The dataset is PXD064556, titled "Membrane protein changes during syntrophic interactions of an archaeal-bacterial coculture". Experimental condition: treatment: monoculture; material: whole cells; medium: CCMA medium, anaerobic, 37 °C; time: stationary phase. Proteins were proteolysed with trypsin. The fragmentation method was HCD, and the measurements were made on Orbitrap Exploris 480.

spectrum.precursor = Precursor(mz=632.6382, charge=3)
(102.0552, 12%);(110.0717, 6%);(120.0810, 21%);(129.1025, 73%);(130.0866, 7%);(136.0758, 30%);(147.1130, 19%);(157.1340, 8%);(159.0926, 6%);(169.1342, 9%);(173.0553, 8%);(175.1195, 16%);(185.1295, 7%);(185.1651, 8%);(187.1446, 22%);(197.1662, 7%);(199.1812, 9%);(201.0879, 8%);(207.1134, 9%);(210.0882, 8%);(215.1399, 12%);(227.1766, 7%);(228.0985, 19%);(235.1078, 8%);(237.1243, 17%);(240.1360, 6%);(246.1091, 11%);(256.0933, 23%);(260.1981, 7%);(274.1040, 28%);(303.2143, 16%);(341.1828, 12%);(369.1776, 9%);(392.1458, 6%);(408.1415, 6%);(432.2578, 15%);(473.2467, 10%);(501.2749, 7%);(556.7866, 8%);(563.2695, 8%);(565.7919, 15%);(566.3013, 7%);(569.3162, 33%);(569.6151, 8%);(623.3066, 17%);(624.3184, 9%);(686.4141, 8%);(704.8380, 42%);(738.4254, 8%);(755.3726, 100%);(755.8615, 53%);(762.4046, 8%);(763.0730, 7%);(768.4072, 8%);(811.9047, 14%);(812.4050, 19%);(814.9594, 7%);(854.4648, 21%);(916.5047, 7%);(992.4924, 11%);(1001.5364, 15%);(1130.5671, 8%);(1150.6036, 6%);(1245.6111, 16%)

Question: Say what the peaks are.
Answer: 175.1195 y1 +R; 303.2143 y2 +K; 432.2578 y3 +E; 569.3162 y4 +H; 854.4648 y6 +VW; 1001.5364 y7 +F; 501.2749 y7++; 1130.5671 y8 +E; 565.7919 y8++; 1245.6111 y9 +D; 623.3066 y9++; 704.8380 y10++ +Y; 811.9047 y12++ +LT; 173.0553 b2 +DG; 274.1040 b3 +T; 556.7866 y8-H2O++; 256.0933 b3-H2O; 369.1776 b4-H2O; 246.1091 a3; 187.1446 TL-CO internal; 215.1399 TL internal; 392.1458 DEF internal; 408.1415 YDE internal; 102.0552 imm(E); 110.0717 imm(H); 120.0810 imm(F); 136.0758 imm(Y); 159.0926 imm(W); 812.4050 y12++ isotope

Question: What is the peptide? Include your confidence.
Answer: DGTLTYDEFVWHEKR, probability 0.99

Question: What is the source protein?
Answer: DNA polymerase, beta-like region (MMP1230, Q6LXW6, Methanococcus maripaludis), residues 205 to 219.

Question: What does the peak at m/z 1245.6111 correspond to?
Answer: The identity of the m/z 1245.6111 peak is y9: the last 9 residues (DEFVWHEKR), charge 1+.

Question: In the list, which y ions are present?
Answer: y1, y2, y3, y4, y6, y7, y8, y9, y10 and y12.

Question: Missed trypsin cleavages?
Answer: missed=1; after K14.